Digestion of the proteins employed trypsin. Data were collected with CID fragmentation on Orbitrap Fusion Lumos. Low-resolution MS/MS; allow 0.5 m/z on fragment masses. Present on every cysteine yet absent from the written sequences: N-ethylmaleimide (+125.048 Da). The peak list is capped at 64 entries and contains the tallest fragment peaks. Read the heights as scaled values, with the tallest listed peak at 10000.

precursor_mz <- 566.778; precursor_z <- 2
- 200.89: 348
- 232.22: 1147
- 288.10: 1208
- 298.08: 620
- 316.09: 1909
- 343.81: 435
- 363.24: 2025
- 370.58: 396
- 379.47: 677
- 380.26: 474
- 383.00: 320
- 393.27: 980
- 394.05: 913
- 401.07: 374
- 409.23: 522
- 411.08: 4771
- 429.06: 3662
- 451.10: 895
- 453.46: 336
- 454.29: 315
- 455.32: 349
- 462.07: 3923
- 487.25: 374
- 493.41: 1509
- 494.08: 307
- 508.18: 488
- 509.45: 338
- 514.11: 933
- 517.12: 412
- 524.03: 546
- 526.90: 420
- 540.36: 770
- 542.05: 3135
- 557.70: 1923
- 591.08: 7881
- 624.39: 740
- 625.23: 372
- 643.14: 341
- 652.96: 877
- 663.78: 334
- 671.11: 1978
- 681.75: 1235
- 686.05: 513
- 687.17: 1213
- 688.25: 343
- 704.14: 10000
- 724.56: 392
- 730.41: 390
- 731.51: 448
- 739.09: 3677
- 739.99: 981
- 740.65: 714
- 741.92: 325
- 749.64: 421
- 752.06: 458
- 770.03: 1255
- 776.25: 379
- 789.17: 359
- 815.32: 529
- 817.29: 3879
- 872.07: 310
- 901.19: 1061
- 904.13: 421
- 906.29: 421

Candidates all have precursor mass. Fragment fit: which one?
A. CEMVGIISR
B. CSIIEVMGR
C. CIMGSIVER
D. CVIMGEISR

CSIIEVMGR, choice B.

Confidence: 0.99
Annotation: a1 = 200.89, a2 = 288.10, b2 = 316.09, y3 = 363.24, a3 = 401.07, b3-H2O = 411.08, b3 = 429.06, y4 = 462.07, a4 = 514.11, b4-H2O = 524.03, b4 = 542.05, p-H2O²⁺ = 557.70, y5 = 591.08, b5 = 671.11, y6-NH3 = 687.17, y6-NH3 isotope = 688.25, y6 = 704.14, b6 = 770.03, y7 = 817.29, b7 = 901.19